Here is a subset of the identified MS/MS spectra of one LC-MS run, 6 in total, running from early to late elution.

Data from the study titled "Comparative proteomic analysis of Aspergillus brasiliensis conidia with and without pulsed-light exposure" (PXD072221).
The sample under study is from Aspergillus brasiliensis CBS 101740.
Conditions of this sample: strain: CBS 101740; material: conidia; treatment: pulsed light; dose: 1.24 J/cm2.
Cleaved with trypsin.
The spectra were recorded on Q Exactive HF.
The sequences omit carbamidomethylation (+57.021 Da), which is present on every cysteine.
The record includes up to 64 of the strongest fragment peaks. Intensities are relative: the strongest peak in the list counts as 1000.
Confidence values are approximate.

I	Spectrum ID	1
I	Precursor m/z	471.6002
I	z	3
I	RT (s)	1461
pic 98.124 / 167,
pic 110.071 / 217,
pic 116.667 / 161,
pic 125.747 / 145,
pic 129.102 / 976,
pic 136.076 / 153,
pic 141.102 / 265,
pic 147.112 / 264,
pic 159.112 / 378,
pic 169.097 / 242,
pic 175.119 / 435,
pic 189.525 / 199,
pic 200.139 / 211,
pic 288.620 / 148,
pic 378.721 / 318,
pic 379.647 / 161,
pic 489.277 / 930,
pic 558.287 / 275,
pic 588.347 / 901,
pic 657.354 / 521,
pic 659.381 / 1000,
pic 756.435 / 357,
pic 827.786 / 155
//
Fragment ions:
175.119: y1
489.277: y4
588.347: y5
659.381: y6
756.435: y7
378.721: y7 2+
558.287: b6
657.354: b7
169.097: b2-H2O
159.112: a2
200.139: int AK
Candidates:
1) SVAKGDVPAVNSIR [probable, 90%]

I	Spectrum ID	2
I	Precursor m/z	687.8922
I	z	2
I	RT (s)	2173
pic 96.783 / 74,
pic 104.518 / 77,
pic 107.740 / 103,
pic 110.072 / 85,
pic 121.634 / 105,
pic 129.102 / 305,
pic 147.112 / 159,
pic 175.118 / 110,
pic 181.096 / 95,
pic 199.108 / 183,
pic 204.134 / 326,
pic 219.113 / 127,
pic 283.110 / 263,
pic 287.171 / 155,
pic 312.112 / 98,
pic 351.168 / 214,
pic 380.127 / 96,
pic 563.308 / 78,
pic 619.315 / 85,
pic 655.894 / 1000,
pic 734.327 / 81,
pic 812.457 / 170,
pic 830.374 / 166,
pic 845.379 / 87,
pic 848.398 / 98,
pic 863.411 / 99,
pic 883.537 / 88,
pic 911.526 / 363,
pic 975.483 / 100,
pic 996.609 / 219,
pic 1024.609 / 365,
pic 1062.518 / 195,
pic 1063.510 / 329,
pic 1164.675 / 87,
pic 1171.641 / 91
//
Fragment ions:
147.112: y1
204.134: y2
351.168: y3
812.457: b8
911.526: b9
1024.609: b10
1171.641: b11
129.102: y1-H2O
287.171: y3-CH4SO
1164.675: b12-CH4SO
883.537: a9
996.609: a10
655.894: parent-CH4SO 2+
Candidates:
1) LSLRGEGVVLM(+15.99)GK [probable, 90%]

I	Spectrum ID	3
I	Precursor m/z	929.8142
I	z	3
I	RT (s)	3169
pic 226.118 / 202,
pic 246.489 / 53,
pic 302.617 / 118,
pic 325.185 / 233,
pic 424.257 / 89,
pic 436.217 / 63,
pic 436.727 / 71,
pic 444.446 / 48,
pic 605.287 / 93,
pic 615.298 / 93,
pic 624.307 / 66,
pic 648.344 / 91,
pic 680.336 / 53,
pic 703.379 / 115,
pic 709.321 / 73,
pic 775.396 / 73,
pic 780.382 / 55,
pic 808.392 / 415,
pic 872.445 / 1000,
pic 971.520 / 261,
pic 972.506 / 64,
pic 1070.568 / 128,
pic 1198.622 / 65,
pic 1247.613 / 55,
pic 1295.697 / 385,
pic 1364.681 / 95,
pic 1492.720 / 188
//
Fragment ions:
605.287: y7
775.396: y9
872.445: y10
436.727: y10 2+
971.520: y11
1070.568: y12
1198.622: y13
1295.697: y14
648.344: y14 2+
709.321: b8
808.392: b9
1364.681: b15
1492.720: b16
703.379: y15-H2O 2+
1247.613: b14-H2O
624.307: b14-H2O 2+
226.118: int QP
325.185: int VQP
424.257: int PQVV
Candidates:
1) GAGADTVHVPTGTTVQPQVVPGLGAGSADK [probable, 90%]

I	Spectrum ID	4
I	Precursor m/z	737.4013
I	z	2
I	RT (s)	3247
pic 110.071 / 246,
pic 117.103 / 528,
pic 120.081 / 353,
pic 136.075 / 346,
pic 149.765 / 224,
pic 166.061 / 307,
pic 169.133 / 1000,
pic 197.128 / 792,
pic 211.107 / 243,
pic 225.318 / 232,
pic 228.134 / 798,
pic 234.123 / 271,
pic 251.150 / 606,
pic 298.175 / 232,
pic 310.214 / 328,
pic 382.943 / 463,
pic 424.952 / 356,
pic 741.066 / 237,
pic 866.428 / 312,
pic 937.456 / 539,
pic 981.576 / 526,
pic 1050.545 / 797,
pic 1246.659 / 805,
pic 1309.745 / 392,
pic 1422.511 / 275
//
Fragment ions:
866.428: y7
937.456: y8
1050.545: y9
1246.659: y11
228.134: b2
211.107: b2-NH3
310.214: int PVL
120.081: Imm-F
Candidates:
1) VQPVLADEVQTFK [probable, 90%]

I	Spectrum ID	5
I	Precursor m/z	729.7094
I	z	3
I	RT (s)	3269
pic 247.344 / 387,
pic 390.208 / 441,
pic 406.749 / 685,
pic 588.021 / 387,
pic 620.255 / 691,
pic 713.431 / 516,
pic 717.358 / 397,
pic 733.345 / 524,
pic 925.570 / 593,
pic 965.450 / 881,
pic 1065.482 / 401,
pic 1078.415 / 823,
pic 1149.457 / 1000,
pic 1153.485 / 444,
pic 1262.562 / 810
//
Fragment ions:
390.208: y4
620.255: y6
733.345: y7
1078.415: y10
1149.457: y11
1262.562: y12
713.431: b6
925.570: b8
Candidates:
1) RKDTVLIVLADDDLDDGSAR [probable, 90%]

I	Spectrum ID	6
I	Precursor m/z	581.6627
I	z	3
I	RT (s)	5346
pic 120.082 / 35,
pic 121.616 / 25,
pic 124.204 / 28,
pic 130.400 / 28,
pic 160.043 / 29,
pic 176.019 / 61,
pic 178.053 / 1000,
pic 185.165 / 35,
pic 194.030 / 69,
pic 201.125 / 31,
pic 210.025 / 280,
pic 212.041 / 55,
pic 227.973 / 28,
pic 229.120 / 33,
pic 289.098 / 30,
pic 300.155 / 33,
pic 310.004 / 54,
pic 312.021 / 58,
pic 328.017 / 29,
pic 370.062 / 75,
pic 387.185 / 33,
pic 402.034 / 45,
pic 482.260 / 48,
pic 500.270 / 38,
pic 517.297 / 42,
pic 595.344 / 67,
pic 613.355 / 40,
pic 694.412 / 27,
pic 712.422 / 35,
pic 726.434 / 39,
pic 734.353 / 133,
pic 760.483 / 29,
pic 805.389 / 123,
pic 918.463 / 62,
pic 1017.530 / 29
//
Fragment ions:
517.297: y5
734.353: y7
805.389: y8
918.463: y9
1017.530: y10
201.125: b2
500.270: b5
613.355: b6
726.434: b7
482.260: b5-H2O
595.344: b6-H2O
289.098: int AGC
300.155: int LAD
387.185: int SLAD
Candidates:
1) ISLADLIVLAGCAAVEK [confident, 99%]